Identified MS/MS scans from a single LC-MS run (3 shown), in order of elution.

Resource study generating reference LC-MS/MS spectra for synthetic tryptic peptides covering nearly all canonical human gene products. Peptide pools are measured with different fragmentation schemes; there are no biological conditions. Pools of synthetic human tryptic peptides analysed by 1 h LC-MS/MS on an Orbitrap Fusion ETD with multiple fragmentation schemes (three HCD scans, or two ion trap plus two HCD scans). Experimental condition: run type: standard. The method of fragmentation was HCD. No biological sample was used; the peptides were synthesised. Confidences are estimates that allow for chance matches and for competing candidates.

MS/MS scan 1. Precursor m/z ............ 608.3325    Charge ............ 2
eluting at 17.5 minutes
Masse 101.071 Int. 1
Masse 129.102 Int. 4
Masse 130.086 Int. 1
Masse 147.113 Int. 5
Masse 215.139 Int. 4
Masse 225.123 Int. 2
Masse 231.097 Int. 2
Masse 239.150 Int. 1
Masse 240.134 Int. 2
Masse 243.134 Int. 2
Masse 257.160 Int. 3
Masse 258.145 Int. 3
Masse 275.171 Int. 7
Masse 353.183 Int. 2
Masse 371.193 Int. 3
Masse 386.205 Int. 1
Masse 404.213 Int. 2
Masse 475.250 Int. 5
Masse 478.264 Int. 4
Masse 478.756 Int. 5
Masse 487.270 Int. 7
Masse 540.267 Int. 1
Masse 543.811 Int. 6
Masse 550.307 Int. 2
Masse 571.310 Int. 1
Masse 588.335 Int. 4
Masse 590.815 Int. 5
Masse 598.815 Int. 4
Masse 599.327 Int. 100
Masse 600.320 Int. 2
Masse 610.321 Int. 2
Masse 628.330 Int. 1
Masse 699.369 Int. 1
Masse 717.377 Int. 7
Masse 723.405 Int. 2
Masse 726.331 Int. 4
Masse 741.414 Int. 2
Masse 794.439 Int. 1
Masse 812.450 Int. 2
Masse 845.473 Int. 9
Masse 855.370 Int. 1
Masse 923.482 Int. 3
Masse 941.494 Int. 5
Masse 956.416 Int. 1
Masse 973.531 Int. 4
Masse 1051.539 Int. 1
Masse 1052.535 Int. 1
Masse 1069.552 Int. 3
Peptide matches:
  ELQKELAEQK	99%
Molecular formula: C52H90N14O19 | Share of listed intensity explained: 90% | Precursor neutral mass: 1214.650 Da
What each peak is: {"y1": 147.113, "y2": 275.171, "y3": 404.213, "y4": 475.250, "y5": 588.335, "y6": 717.377, "y7": 845.473, "y8": 973.531, "y8^2": 487.270, "y9^2": 543.811, "b2": 243.134, "b3": 371.193, "b5": 628.330, "b6": 741.414, "b7": 812.450, "b8": 941.494, "b9": 1069.552, "y1-H2O": 129.102, "y1-NH3": 130.086, "y2-H2O": 257.160, "y2-NH3": 258.145, "y3-H2O": 386.205, "y5-NH3": 571.310, "y6-H2O": 699.369, "y8-H2O^2": 478.264, "y8-NH3^2": 478.756, "b2-H2O": 225.123, "b3-H2O": 353.183, "b5-H2O": 610.321, "b6-H2O": 723.405, "b7-H2O": 794.439, "b8-H2O": 923.482, "b9-H2O": 1051.539, "b9-NH3": 1052.535, "a2": 215.139, "precursor-H2O^2": 599.327, "Imm-Q": 101.071}

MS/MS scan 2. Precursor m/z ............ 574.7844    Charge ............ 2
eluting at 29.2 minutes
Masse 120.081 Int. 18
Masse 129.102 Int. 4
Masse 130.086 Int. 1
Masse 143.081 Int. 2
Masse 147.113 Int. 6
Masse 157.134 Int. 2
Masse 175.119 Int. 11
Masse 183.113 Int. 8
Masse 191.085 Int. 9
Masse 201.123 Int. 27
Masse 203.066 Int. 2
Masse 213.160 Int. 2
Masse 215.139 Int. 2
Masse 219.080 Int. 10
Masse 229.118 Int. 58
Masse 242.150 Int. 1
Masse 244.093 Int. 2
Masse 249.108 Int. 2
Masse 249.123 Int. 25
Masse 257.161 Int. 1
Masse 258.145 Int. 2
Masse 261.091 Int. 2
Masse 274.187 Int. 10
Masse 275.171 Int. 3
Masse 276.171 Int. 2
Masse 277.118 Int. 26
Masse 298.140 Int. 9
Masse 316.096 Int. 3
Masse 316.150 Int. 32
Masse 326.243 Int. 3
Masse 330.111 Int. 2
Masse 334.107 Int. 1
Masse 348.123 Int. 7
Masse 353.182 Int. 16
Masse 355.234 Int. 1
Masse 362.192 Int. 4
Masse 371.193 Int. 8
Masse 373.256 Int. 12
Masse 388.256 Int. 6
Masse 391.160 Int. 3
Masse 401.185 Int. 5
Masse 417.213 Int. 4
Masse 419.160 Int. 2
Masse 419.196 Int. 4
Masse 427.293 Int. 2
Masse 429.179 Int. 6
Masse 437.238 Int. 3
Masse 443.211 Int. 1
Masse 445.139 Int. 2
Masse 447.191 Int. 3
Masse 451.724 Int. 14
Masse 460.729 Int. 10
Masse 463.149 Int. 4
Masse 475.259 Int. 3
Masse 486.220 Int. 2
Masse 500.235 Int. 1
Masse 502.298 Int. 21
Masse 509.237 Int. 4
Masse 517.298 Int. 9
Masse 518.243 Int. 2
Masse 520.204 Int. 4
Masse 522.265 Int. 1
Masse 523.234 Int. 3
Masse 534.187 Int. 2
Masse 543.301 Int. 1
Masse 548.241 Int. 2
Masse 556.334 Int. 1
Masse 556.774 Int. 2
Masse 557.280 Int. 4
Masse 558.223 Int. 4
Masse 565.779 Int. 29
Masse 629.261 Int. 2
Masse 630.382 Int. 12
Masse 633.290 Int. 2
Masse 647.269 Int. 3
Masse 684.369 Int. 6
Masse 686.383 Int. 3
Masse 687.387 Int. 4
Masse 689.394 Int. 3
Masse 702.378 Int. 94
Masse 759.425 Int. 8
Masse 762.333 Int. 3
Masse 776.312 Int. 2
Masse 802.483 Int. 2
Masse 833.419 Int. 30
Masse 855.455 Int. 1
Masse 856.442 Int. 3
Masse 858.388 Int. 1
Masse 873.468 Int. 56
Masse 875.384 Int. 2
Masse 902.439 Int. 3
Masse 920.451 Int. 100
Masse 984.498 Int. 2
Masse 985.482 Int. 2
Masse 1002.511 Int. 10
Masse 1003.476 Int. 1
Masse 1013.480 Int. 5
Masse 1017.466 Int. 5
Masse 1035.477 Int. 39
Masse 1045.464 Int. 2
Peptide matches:
  LDSMEAEVVR	99%
Molecular formula: C47H81N13O18S | Share of listed intensity explained: 65% | Precursor neutral mass: 1147.554 Da
What each peak is: {"y1": 175.119, "y2": 274.187, "y3": 373.256, "y4": 502.298, "y6": 702.378, "y7": 833.419, "y7^2": 417.213, "y8": 920.451, "y8^2": 460.729, "y9": 1035.477, "y9^2": 518.243, "b2": 229.118, "b3": 316.150, "b4": 447.191, "b6": 647.269, "b7": 776.312, "b8": 875.384, "y2-NH3": 257.161, "y6-H2O": 684.369, "y8-H2O": 902.439, "y8-H2O^2": 451.724, "y9-H2O": 1017.466, "y9-H2O^2": 509.237, "b3-H2O": 298.140, "b4-H2O": 429.179, "b5-H2O": 558.223, "b6-H2O": 629.261, "a2": 201.123, "a4": 419.196, "precursor-H2O^2": 565.779, "internal SM-CO": 191.085, "internal DS": 203.066, "internal SM": 219.080, "internal ME": 261.091, "internal DSM-H2O": 316.096, "internal SME-H2O": 330.111, "internal DSM": 334.107, "internal SME": 348.123, "internal SMEA": 419.160, "internal DSME": 463.149}

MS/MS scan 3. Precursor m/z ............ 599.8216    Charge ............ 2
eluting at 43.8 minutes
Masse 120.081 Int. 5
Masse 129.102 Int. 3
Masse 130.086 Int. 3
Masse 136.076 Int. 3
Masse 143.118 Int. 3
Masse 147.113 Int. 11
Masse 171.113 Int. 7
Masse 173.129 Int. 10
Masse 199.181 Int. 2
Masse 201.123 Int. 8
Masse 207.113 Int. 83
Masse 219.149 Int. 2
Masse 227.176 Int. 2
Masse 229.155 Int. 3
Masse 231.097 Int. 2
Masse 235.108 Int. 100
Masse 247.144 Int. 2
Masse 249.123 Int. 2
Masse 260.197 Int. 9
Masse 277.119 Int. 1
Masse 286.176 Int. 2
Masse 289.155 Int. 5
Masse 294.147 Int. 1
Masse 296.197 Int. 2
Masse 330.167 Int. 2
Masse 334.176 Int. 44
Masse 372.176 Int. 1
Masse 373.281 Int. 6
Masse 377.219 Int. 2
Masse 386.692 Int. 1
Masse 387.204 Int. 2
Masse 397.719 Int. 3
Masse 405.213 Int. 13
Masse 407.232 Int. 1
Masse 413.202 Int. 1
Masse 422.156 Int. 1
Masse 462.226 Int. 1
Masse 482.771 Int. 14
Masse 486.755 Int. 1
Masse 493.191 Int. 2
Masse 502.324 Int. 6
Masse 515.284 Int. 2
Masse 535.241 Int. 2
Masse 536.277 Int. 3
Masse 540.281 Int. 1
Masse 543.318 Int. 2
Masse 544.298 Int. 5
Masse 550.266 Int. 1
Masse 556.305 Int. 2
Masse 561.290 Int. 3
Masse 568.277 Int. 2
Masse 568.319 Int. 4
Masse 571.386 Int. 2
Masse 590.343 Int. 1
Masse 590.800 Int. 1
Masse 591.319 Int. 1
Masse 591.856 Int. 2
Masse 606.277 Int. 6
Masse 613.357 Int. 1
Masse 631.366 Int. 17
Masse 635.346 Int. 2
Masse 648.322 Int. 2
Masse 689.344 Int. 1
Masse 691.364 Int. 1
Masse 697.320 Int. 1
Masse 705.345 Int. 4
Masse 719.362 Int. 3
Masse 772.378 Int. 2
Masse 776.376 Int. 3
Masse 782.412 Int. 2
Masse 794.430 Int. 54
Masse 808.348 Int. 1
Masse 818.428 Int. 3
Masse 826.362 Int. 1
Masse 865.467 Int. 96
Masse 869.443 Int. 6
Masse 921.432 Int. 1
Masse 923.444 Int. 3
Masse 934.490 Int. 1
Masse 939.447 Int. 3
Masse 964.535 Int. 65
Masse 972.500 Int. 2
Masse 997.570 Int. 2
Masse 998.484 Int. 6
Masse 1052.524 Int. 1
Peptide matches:
  SFVAYEELIK	99%
Molecular formula: C57H87N11O17 | Share of listed intensity explained: 83% | Precursor neutral mass: 1197.629 Da
What each peak is: {"y1": 147.113, "y2": 260.197, "y3": 373.281, "y4": 502.324, "y5": 631.366, "y6": 794.430, "y6^2": 397.719, "y7": 865.467, "y8": 964.535, "y8^2": 482.771, "y9^2": 556.305, "b2": 235.108, "b3": 334.176, "b4": 405.213, "b5": 568.277, "b6": 697.320, "b7": 826.362, "b8": 939.447, "b9": 1052.524, "y1-H2O": 129.102, "y1-NH3": 130.086, "y5-H2O": 613.357, "b4-H2O": 387.204, "b5-H2O": 550.266, "b7-H2O": 808.348, "b8-H2O": 921.432, "a2": 207.113, "a4": 377.219, "a5": 540.281, "internal VA-CO": 143.118, "internal VA": 171.113, "internal LI-CO": 199.181, "internal FV-CO": 219.149, "internal LI": 227.176, "internal FV": 247.144, "internal EEL": 372.176, "internal YEE": 422.156, "internal AYEE": 493.191, "internal YEEL": 535.241, "Imm-F": 120.081, "Imm-Y": 136.076}